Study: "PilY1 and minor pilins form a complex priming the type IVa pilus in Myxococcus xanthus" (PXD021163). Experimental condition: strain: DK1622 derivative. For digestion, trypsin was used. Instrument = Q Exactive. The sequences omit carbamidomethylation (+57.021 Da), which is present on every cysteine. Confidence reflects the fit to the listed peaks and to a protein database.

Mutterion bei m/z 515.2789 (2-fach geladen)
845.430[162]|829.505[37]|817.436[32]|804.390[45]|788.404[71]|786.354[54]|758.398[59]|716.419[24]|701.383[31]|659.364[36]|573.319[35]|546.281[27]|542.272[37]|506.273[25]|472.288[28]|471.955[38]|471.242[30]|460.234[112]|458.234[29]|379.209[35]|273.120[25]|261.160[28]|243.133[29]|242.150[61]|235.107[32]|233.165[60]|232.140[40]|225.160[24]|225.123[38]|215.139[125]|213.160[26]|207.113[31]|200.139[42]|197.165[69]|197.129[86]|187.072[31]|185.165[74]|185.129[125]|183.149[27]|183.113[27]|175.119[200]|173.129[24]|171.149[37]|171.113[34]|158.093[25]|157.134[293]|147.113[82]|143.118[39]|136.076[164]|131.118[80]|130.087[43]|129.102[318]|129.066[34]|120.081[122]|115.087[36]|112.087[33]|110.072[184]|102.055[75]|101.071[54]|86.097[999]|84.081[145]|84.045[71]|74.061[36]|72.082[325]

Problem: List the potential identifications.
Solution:
1) ALSGGALPGMR, 99%

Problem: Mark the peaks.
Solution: 86.097 (imm(L/I)); 112.087 (imm(R-NH3)); 157.134 (a2); 158.093 (y1-NH3); 175.119 (y1); 185.129 (b2); 242.150 (internal GAL); 273.120 (internal SGGA); 460.234 (y4); 506.273 (precursor-H2O(2+)); 573.319 (y5); 701.383 (y7); 758.398 (y8); 845.430 (y9)

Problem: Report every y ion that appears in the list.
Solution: y1, y4, y5, y7, y8 and y9.

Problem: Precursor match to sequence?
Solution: The error is -0.4 ppm relative to the theoretical m/z of 515.2791.

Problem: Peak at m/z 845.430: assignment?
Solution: Identity of m/z 845.430: y9 - the last 9 residues (SGGALPGMR), charge 1+.

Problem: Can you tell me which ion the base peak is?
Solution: At m/z 86.097 the ion is imm(L/I), which denotes the immonium ion of leucine or isoleucine.